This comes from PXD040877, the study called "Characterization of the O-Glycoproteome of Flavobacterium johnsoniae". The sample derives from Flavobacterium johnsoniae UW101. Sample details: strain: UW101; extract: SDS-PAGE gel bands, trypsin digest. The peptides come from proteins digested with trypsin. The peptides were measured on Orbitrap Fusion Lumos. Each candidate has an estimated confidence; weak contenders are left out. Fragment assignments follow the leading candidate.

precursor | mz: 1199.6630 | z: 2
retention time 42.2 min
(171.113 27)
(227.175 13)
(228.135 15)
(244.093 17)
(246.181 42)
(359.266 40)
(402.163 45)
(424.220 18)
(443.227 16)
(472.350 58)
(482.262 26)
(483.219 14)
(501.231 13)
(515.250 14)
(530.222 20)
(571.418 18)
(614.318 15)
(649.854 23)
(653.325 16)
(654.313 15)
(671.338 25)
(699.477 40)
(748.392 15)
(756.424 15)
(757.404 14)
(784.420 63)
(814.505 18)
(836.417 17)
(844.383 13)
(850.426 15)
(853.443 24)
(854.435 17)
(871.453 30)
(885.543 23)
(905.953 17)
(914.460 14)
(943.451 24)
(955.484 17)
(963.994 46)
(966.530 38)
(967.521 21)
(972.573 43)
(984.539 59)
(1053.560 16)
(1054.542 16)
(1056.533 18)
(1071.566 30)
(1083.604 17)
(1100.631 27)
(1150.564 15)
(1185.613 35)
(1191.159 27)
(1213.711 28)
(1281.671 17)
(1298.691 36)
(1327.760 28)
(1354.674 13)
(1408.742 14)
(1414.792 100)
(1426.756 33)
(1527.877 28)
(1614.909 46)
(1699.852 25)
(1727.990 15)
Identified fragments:
246.181: y2 +VK
359.266: y3 +L
472.350: y4 +L
571.418: y5 +V
699.477: y6 +Q
814.505: y7 +D
885.543: y8 +A
972.573: y9 +S
1100.631: y10 +Q
1213.711: y11 +L
1327.760: y12 +N
1414.792: y13 +S
1527.877: y14 +I
1614.909: y15 +S
1727.990: y16 +L
171.113: b1 +(+42.01)-K
671.338: b6
784.420: b7 +L
871.453: b8 +S
984.539: b9 +I
1071.566: b10 +S
1185.613: b11 +N
1298.691: b12 +L
649.854: b12++
1426.756: b13 +Q
757.404: b14++ +S
1699.852: b16 +AD
850.426: b16++
914.460: b17++ +Q
963.994: b18++ +V
1083.604: y10-NH3
424.220: b4-NH3
653.325: b6-H2O
654.313: b6-NH3
853.443: b8-H2O
854.435: b8-NH3
966.530: b9-H2O
1053.560: b10-H2O
1054.542: b10-NH3
1281.671: b12-NH3
1408.742: b13-H2O
748.392: b14-H2O++
905.953: b17-NH3++
955.484: b18-NH3++
756.424: a7
1191.159: precursor-NH3++
227.175: internal-LL
228.135: internal-NL
244.093: internal-DQ
402.163: internal-GNTE
443.227: internal-SNLQ
Match: (+42.01)-KVGNTELSISNLQSADQVLLVK
ID confidence: 0.90
Other candidates: nothing close
PTMs: acetylation on the N-terminus
Molecular formula: C104H180N28O36
Error: -0.0 ppm
Explained intensity: 86%
Backbone bonds with an ion: 16 of 21
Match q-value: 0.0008
From protein: RemA (remA, A5FLS4)
Residues: 1399-1420
Measured neutral mass: 2397.311 Da
Stretches of unproven order: V2-E6, V21-K22